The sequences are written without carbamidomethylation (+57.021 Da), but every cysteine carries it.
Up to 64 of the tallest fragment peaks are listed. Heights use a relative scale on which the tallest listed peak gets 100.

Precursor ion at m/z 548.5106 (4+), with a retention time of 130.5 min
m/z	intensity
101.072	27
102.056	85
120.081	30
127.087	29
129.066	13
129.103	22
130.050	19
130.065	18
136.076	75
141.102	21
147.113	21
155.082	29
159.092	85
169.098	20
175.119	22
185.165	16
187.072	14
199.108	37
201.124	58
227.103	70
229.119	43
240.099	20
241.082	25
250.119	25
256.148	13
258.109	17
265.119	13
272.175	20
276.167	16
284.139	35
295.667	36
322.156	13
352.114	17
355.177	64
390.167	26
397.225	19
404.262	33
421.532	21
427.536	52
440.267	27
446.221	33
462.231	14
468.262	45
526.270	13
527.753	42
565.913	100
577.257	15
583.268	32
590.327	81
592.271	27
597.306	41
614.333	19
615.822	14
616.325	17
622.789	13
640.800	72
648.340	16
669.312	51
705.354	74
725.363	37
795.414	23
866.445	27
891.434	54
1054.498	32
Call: APWIEQEGPEYWDGETRK, 98%
Modified residues: none
Monoisotopic mass: 2190.0018 Da
Share of listed intensity explained: 70%
Order not fixed by the main ion series: A1-P2, G14-E15, T16-R17
Peaks accounted for: Q immonium (101.07), E immonium (102.06), int(GP-CO) (127.09), y1-H2O (129.10), Y immonium (136.08), a2 (141.10), y1 (147.11), int(GP) (155.08), W immonium (159.09), b2 (169.10), int(EG) (187.07), int(PE-CO) (199.11), int(PE) (227.10), int(EQ-H2O) (240.10), int(EQ) (258.11), int(PW) (284.14), y5(2+) (295.67), b3 (355.18), int(PEY) (390.17), int(PWI) (397.23), y3 (404.26), y10(3+) (427.54), a4 (440.27), y7(2+) (446.22), b4 (468.26), int(PWIE) (526.27), y8(2+) (527.75), y9-H2O(2+) (583.27), y5 (590.33), y9(2+) (592.27), b5 (597.31), y10(2+) (640.80), y11(2+) (669.31), y6 (705.35), b6 (725.36), y7 (891.43), y8 (1054.50)

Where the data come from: The analysed material came from Homo sapiens. Recorded for this sample: material: colorectal tissue, microdissected cells (FFPE); clinical group: adenoma. Fragmentation was done with HCD.